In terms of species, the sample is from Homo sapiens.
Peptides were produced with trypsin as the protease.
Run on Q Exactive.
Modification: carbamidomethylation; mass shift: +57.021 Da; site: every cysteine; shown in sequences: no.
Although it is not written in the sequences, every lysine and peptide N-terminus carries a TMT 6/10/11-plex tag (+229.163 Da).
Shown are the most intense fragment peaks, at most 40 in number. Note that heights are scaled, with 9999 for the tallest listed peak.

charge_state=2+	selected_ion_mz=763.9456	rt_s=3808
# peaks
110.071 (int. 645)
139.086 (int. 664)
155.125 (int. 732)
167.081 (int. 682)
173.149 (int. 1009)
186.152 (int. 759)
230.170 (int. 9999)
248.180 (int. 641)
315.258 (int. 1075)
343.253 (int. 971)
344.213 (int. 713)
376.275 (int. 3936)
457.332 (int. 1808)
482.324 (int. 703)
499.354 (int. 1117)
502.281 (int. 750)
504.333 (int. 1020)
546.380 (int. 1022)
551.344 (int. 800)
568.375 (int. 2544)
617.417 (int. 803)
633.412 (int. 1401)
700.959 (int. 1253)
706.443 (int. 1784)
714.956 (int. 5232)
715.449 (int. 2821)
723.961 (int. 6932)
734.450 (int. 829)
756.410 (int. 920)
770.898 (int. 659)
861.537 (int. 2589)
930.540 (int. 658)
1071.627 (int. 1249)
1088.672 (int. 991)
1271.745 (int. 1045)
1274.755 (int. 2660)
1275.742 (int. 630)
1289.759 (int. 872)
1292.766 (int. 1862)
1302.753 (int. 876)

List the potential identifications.
* LRS[Phospho]PFLQK (firm, 99%)

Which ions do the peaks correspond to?
y1 376.275, y2 504.333, y3 617.417, y5 861.537, b1 343.253, b2 499.354, b2-NH3 482.324, b3-H3PO4 568.375, a1 315.258, precursor-H3PO4++ 714.956, cleaved tag 230.170

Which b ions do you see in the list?
b1 and b2.

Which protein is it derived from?
Drebrin-like protein (DBNL, Q9UJU6), residues 281 to 288.

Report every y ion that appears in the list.
y1, y2, y3 and y5.